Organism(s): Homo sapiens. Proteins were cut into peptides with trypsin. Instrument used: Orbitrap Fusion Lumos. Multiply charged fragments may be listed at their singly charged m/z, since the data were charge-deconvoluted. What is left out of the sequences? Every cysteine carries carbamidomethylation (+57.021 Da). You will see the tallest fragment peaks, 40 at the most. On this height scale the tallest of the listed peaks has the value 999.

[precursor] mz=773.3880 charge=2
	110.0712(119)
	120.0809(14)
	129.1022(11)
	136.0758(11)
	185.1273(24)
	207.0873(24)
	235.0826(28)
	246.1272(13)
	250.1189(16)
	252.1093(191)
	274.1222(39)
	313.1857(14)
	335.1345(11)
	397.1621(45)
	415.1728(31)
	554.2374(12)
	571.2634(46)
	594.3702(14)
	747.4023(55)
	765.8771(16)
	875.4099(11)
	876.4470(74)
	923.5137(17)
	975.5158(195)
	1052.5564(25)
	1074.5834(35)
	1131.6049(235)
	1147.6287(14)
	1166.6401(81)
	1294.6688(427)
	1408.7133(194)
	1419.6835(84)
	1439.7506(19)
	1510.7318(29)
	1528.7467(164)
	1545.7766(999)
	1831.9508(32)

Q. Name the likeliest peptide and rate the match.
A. HNYGVVESFTVQR(+10) - very strong, 99%

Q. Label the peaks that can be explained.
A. Imm-H (110.0712) | Imm-F (120.0809) | Imm-Y (136.0758) | y1 (185.1273) | b2-17 (235.0826) | b2 (252.1093) | y2 (313.1857) | internal-NYG (335.1345) | b3-18 (397.1621) | b3 (415.1728) | b5-17 (554.2374) | b5 (571.2634) | y6 (747.4023) | y7 (876.4470) | y8 (975.5158) | y9 (1074.5834) | y10 (1131.6049) | y11 (1294.6688) | y12 (1408.7133) | precursor (1545.7766)

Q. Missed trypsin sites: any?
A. None.

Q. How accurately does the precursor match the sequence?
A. Calculated m/z 773.3878 implies an error of +0.2 ppm.

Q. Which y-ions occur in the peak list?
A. y1, y2, y6, y7, y8, y9, y10, y11 and y12.

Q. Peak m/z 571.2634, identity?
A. The ion b5 gives the peak at m/z 571.2634; it corresponds to the first 5 residues (HNYGV), charge 1+.